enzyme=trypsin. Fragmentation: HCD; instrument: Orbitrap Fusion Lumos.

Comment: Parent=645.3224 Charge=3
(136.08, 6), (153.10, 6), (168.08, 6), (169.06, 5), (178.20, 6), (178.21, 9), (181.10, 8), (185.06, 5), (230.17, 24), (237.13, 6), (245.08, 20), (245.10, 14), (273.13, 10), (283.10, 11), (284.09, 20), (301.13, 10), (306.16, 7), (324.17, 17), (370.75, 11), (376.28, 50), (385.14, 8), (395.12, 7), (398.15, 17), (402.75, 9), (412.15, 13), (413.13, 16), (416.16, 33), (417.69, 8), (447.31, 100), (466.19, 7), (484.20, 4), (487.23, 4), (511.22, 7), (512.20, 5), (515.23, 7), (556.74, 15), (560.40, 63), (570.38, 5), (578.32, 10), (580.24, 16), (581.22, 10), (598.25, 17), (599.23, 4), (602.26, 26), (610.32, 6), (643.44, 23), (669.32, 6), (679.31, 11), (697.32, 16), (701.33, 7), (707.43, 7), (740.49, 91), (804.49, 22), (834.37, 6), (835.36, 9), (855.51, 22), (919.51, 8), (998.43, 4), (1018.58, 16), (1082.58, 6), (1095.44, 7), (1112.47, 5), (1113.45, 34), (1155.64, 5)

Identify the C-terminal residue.
K, lysine.

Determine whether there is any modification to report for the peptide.
Yes. Present: oxidation on M12 and a TMT 6/10/11-plex tag on K15.

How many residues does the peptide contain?
It contains 15 residues.

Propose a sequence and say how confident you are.
1) QGDEVSVHYDPM[+15.9949]IAK[+229.1629] (very strong)

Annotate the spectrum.
- 447.31: y2
- 740.49: y5-CH4SO
- 560.40: y3
- 376.28: y1
- 1113.45: b10-NH3
- 416.16: int HYD
- 230.17: whole tag
- 643.44: y4-CH4SO
- 855.51: y6-CH4SO
- 804.49: y5
- 284.09: b3-NH3
- 245.08: int DE
- 324.17: int SVH
- 598.25: b6-H2O
- 697.32: b7-H2O
- 1018.58: y7-CH4SO
- 413.13: b4-NH3
- 556.74: b10-H2O^2+
- 245.10: int PM[+15.9949]
- 412.15: b4-H2O
- 283.10: b3-H2O
- 370.75: y5-CH4SO^2+
- 301.13: int HY
- 273.13: int HY-CO
- 578.32: y8-CH4SO^2+
- 835.36: b8-NH3
- 402.75: y5^2+
- 919.51: y6
- 417.69: b8-H2O^2+
- 515.23: int VHYD
- 707.43: y4
- 511.22: b5-H2O
- 306.16: int SVH-H2O
- 237.13: int VH
- 834.37: b8-H2O
- 136.08: Imm-Y
- 1082.58: y7
- 610.32: y8^2+
- 168.08: b2-H2O
- 1112.47: b10-H2O
- 169.06: b2-NH3
- 1155.64: y8-CH4SO
- 512.20: b5-NH3
- 998.43: b9-NH3
- 599.23: b6-NH3
- 487.23: int SVHY

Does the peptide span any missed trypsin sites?
No site was missed.

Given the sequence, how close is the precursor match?
Error in ppm: 0.0 (calculated m/z 645.3224).